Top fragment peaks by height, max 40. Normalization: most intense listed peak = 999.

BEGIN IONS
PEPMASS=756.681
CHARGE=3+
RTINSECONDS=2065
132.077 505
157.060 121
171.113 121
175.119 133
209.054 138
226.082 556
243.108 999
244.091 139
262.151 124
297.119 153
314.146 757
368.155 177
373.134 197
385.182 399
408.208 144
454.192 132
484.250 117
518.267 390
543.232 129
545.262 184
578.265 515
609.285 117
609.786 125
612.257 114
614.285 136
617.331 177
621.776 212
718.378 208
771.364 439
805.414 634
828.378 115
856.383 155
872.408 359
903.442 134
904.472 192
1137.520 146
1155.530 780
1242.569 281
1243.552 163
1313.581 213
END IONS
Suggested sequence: NQAAVEAGDVASPADTPEHSSSK
How sure: very high, 99%
Backbone bonds with an ion: 13 of 22; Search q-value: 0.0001; Protein match: Proliferation marker protein Ki-67 (Mki67, E9PVX6); Protein's organism: Mus musculus; Stretches of unproven order: N1-Q2, A7-D9, P13-D15, P17-E18, S20-K23
What each peak is:
171.113	AV internal
226.082	b2-NH3
243.108	b2
244.091	AGD internal
297.119	b3-NH3
314.146	b3
368.155	b4-NH3
373.134	EAGD internal
385.182	b4
408.208	y4
484.250	b5
545.262	y5
578.265	y11++
621.776	y12++
771.364	y7
828.378	y17++
856.383	b9
872.408	y8
1137.520	y11-H2O
1155.530	y11
1242.569	y12
1313.581	y13

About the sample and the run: Source organism: Mus musculus. Sample details: strain: E14 mouse embryonic stem cells; material: cell lysate; genotype: stable expression of human PADI4; extract: cyclic peptide pull-down. Protease: trypsin. Fragmentation by HCD; spectra measured on Q Exactive.